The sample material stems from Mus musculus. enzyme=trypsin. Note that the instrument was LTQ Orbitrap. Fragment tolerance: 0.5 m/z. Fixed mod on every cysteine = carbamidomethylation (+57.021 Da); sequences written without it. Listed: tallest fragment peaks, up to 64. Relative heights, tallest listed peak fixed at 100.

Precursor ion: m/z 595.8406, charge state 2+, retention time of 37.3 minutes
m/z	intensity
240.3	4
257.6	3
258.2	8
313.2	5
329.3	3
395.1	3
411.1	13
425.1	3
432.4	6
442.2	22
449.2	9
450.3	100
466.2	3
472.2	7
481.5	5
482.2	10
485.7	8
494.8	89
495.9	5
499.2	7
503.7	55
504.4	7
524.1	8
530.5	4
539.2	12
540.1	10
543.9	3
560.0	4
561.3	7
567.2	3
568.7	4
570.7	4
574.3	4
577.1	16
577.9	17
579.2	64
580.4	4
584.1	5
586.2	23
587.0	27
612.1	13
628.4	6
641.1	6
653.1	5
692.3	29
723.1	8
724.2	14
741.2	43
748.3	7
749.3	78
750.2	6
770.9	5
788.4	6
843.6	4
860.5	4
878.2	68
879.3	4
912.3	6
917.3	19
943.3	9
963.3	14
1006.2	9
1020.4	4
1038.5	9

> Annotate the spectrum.
  450.3 y4
  579.2 y5
  692.3 y6
  749.3 y7
  878.2 y8
  1006.2 y9
  503.7 y9²⁺
  539.2 y10²⁺
  442.2 b4
  499.2 b5
  612.1 b6
  741.2 b7
  1038.5 b10
  494.8 y9-H2O²⁺
  425.1 b4-NH3
  482.2 b5-NH3
  723.1 b7-H2O
  724.2 b7-NH3
  1020.4 b10-H2O
  584.1 a6
  587.0 precursor-H2O²⁺
  750.2 y7 isotope
  879.3 y8 isotope

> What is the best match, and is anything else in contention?
LAQEGLEPTVK[Label:13C(6)], almost certain

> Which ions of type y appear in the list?
y4, y5, y6, y7, y8, y9 and y10.

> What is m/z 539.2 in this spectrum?
Ion: y10²⁺. m/z: 539.2. Corresponds to the last 10 residues (AQEGLEPTVK), charge 2+.